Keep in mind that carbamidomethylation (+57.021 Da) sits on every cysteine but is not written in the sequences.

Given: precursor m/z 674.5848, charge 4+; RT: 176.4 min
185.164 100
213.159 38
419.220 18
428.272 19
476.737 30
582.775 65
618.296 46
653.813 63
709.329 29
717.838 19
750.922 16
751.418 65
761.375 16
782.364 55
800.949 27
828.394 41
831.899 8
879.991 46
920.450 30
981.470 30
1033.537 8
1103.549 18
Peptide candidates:
1. VIFMDKGEIVEQAAPDDFFDRPR 99%
Modifications: none
Chemical formula: C121H183N31O37S
Monoisotopic mass: 2694.3112 Da
Intensity explained: 76%
Bond coverage: 12 of 22
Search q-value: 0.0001
Protein: Amino acid ABC transporter-ATP-binding subunit (yhdZ, Q88NB2)
Residues: 219-241
Species: Pseudomonas putida
Residues whose order the peaks leave open: V1-I2, F3-K6, G7-E8, P15-D16, F18-D20, R21-R23
Explained peaks: 185.164: a2; 213.159: b2; 419.220: y6 2+; 428.272: y3; 476.737: y7 2+; 582.775: y9 2+; 618.296: y10 2+; 653.813: y11 2+; 709.329: y12-NH3 2+; 717.838: y12 2+; 782.364: y13 2+; 828.394: y21 3+; 831.899: y14 2+; 920.450: b8; 981.470: y17 2+; 1033.537: b9

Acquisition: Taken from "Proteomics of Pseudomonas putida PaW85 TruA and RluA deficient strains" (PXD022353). Source species: Pseudomonas putida KT2440. Conditions of this sample: strain: PaW85 (KT2440 isogenic); material: whole cells; genotype: truA deletion; medium: M9 glucose + casamino acids; time: mid-log phase. Proteins were digested with trypsin. Spectra were acquired on LTQ Orbitrap XL.